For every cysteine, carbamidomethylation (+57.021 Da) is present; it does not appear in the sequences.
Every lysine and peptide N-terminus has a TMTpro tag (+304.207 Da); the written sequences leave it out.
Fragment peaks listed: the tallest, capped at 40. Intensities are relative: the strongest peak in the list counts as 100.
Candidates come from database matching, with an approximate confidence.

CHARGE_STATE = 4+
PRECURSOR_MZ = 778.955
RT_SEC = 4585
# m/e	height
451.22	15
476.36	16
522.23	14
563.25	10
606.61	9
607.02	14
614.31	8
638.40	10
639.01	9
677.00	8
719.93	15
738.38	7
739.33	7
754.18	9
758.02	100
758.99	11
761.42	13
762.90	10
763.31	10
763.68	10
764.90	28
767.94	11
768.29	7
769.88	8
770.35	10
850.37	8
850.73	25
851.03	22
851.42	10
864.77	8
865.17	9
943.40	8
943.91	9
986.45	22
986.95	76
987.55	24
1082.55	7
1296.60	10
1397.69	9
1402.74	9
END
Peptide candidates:
1. VKDYISAKPLEMSSEAK: 99%
Elemental formula: C115[13C]28H238N24[15N]8O40S; Calculated mass: 3111.7996 Da; Backbone bonds with an ion: 8 of 16; Source protein: StAR-related lipid transfer protein 7, mitochondrial (STARD7, Q9NQZ5); Protein positions: 332-348; Precursor neutral mass: 3111.791 Da; Order taken from the database: V1-D3, Y4-I5, S6-K8, P9-L10, M12-S13, S14-E15
Ions assigned:
b3++ 476.36
y1+ 451.22
b11+++ 719.93
y2+ 522.23
b8+++ 607.02
b15++ or b6-H2O+ 1296.60
y12++ 943.91
b5++ 614.31
y10++ or b15+++ 864.77
b10+++ 677.00
y4+ 738.38

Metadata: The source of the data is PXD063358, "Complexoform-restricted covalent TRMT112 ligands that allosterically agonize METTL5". The sample was obtained from Homo sapiens. Sample details: strain: Ramos; material: cells; extract: streptavidin enrichment of probe-labelled proteins (protein-directed ABPP); method: TMT multiplex, MS3, Orbitrap; multiplexed conditions: DMSO or competitors FWG-1A, FWG-1B, FWG-2A, FWG-2B (50 µM, 3 h) followed by alkyne probes FWG-3A, FWG-3B, FWG-4A, FWG-4B (10 µM, 1 h); fraction: 09. Digestion: trypsin. MS/MS fragmentation: CID. Fragment tolerance: 0.5 m/z.